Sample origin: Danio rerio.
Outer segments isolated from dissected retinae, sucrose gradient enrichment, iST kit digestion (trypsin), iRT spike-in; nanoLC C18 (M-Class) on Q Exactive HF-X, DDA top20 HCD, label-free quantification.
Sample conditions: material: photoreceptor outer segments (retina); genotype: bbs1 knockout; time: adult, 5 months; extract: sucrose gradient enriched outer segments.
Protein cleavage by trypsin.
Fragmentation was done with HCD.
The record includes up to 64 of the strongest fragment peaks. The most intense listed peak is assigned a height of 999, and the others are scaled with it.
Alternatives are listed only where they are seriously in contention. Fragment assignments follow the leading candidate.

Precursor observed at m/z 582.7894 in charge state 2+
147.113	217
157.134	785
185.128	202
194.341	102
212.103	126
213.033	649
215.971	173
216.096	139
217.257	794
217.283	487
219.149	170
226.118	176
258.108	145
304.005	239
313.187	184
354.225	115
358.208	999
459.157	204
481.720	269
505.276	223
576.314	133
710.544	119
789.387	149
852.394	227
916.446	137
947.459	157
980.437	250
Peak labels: 147.11: y1 +K; 358.21: y3 +PN; 505.28: y4 +F; 576.31: y5 +A; 852.39: y7 +EM(+15.99); 185.13: b2 +AI; 313.19: b3 +Q; 916.45: y8-CH4SO; 481.72: y8-H2O++; 157.13: a2; 212.10: int. PN; 258.11: int. QE
Proposed peptide: AIQEM(+15.99)AFPNK - 99%
Mods: oxidation on M5; Species: Danio rerio